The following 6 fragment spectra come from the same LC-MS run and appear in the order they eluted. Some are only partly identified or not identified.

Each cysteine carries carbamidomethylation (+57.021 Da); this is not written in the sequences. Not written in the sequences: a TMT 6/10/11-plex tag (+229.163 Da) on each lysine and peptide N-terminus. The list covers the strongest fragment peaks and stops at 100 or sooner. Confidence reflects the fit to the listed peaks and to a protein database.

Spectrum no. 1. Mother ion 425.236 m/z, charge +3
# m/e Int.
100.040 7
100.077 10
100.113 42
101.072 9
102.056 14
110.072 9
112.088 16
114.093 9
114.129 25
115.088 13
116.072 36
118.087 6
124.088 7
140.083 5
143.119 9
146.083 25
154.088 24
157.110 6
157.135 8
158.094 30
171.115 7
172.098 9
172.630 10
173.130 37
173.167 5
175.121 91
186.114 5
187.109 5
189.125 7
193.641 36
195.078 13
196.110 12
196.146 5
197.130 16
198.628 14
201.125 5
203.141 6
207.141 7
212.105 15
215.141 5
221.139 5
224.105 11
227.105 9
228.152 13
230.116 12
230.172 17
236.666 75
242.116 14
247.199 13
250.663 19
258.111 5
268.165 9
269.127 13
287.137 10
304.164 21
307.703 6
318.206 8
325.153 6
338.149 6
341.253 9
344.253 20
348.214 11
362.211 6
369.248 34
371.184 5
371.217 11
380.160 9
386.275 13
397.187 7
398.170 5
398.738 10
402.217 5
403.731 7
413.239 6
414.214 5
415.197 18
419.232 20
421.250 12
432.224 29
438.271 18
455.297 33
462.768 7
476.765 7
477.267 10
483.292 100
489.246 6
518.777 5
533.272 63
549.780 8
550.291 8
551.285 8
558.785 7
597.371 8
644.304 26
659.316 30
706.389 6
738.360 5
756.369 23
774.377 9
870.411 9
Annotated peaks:
101.072: immonium Q
102.056: immonium E
112.088: immonium R-NH3
157.110: y1-H2O
158.094: y1-NH3
175.121: y1
193.641: b1++
230.172: cleaved tag
250.663: b2++
287.137: y2-NH3
304.164: y2
362.211: b4-H2O++
371.217: b4++
386.275: b1
414.214: y3-H2O
415.197: y3-NH3
419.232: prec-H2O+++
432.224: y3
476.765: b6-H2O++
483.292: b2-NH3
533.272: y4
550.291: b7++
644.304: y5-NH3
756.369: y6-H2O
774.377: y6
870.411: y7-H2O
Possible sequences:
* RNP(ox)QTQER (prob. 75%)

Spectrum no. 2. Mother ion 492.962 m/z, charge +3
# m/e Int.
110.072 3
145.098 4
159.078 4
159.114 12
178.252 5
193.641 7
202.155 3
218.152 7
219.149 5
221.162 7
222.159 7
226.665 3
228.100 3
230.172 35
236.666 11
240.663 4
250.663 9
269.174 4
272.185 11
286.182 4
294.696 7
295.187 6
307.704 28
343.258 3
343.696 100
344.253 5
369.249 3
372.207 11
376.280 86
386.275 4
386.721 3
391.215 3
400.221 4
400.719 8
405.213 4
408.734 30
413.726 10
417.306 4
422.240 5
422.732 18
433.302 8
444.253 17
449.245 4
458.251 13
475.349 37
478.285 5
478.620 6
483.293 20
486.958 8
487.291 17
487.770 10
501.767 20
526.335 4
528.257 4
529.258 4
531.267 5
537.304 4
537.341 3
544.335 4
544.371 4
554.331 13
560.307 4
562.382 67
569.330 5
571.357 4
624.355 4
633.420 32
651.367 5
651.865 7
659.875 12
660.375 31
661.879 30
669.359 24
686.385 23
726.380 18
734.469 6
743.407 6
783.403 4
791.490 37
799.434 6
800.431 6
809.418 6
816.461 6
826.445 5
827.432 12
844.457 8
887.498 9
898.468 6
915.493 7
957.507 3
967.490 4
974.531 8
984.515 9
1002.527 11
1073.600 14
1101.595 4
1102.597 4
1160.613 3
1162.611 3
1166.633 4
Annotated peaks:
159.078: internal GT
193.641: b1++
230.172: cleaved tag
250.663: b2++
286.182: b3++
343.696: b4++
372.207: b5++
376.280: y1
386.275: b1
413.726: b6-H2O++
422.732: b6++
449.245: b7-H2O++
458.251: b7++
475.349: y2
483.293: b2-NH3
486.958: prec-H2O+++
501.767: b8++
537.304: y9-H2O++
544.371: y3-H2O
554.331: b3-NH3
562.382: y3
571.357: b3
633.420: y4
669.359: b4-NH3
686.385: b4
726.380: b5-NH3
734.469: y5
743.407: b5
791.490: y6
816.461: a6
826.445: b6-H2O
827.432: b6-NH3
844.457: b6
887.498: a7
898.468: b7-NH3
915.493: b7
974.531: a8
984.515: b8-H2O
1002.527: b8
1073.600: a9
1101.595: b9
1102.597: b9 13C
Possible sequences:
* RNADGTASVK (prob. 99%)

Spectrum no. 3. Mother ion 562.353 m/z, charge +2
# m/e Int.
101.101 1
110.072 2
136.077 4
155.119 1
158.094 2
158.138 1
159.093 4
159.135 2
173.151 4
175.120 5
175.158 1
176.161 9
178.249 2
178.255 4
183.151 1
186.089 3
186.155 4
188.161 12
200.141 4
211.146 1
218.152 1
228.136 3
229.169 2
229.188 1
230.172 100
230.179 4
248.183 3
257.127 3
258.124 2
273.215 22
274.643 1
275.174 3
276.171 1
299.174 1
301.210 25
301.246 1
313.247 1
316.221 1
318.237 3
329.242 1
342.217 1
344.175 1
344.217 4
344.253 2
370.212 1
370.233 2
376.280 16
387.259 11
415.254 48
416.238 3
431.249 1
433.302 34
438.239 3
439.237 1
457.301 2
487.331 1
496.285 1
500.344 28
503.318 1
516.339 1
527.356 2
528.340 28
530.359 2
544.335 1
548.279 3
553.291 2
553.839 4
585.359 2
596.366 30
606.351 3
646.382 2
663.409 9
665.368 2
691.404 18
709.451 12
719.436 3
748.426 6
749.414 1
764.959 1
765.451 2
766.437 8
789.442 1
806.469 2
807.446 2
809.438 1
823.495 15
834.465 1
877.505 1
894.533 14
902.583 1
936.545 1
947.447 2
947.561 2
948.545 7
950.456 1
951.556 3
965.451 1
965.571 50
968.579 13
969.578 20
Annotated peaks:
136.077: immonium Y
228.136: internal GGI
230.172: cleaved tag
273.215: a1
301.210: b1
376.280: y1
387.259: a3
415.254: b3
433.302: y2
500.344: a4
528.340: b4
553.839: prec-NH3++
596.366: y3
663.409: a5
691.404: b5
709.451: y4
748.426: b6
806.469: y6-NH3
823.495: y6
Possible sequences:
* AGGIYGK (prob. 90%)

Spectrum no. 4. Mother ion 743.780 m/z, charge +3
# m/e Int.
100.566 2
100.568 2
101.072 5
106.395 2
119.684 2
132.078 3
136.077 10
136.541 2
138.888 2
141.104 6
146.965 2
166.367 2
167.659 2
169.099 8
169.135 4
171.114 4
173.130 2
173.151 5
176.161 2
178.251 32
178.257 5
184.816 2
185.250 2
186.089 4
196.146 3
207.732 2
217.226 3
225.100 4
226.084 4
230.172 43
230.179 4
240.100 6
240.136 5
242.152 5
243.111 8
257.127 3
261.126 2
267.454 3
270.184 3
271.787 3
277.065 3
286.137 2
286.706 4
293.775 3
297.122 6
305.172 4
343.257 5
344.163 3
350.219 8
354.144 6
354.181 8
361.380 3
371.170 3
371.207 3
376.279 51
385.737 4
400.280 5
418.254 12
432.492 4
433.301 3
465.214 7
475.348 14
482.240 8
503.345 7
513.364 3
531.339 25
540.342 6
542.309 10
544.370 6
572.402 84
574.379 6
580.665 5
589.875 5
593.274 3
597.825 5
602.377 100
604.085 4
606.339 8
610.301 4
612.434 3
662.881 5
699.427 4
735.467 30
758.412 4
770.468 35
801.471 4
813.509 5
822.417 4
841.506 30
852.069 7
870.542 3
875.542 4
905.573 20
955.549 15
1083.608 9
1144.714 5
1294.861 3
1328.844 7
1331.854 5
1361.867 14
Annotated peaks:
101.072: immonium Q
136.077: immonium Y
141.104: internal AP-CO
169.099: internal AP
171.114: internal LG
186.089: internal AN
230.172: cleaved tag
240.136: internal APA
242.152: internal QL
243.111: internal NQ
257.127: internal QQ
261.126: internal YP
286.706: y3++
354.181: internal PAAN
371.170: internal NQQ
376.279: y1
418.254: b2
475.348: y2
482.240: internal PAANQ
503.345: a3
531.339: b3
572.402: y3
574.379: a4
602.377: b4
610.301: internal PAANQQ
699.427: b5
735.467: y4
770.468: b6
813.509: a7
841.506: b7
905.573: y6
955.549: b8
1083.608: b9
Possible sequences:
* TSLAPAANQQLGLYPVK (prob. 99%)

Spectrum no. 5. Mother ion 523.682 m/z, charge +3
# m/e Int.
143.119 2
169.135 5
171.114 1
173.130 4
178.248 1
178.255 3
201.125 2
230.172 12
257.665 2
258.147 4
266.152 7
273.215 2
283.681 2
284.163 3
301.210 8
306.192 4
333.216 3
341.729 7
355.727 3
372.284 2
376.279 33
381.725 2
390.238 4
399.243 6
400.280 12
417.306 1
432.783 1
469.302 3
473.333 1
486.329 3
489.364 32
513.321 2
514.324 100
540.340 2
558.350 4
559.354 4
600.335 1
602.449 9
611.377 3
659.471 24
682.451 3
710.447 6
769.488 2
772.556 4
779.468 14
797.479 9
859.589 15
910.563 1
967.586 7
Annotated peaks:
143.119: internal LG-CO
171.114: internal LG
173.130: internal SL-CO
201.125: internal SL
230.172: cleaved tag
258.147: internal SLG
266.152: internal PVS-H2O
273.215: a1
284.163: internal PVS
301.210: b1
372.284: a2
376.279: y1
400.280: b2
486.329: a3
489.364: y2
514.324: b3
602.449: y3
611.377: b4
659.471: y4
682.451: a5
710.447: b5
769.488: a6
772.556: y5
779.468: b6-H2O
797.479: b6
859.589: y6
910.563: b7
967.586: b8
Possible sequences:
* AVNPVSLGLLK (prob. 99%)

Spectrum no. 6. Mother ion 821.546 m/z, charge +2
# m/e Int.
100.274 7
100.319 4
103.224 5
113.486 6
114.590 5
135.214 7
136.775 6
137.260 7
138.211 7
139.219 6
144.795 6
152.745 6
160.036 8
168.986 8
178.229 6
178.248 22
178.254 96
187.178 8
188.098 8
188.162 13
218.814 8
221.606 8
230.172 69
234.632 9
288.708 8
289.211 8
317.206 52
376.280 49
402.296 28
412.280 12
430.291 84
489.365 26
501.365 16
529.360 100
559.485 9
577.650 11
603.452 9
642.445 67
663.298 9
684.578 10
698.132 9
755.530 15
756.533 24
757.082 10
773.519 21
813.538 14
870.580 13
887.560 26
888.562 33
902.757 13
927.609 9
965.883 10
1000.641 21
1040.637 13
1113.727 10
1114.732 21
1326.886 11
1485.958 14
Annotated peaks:
230.172: cleaved tag
289.211: a1
317.206: b1
376.280: y1
402.296: a2
412.280: b2-H2O
430.291: b2
489.365: y2
501.365: a3
529.360: b3
642.445: b4
755.530: b5
773.519: y5
887.560: y6
1000.641: y7
1040.637: b8
1113.727: y8
Possible sequences:
* SLVIINGNLLK (prob. 99%)

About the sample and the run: The sample comes from Desulfitobacterium hafniense DCB-2. Sample conditions: strain: DCB-2; material: cells; extract: OFF-Gel peptide fraction; fraction: 12. The digestion used trypsin. The mass spectrometer used was Orbitrap Fusion Lumos, with HCD as the fragmentation method.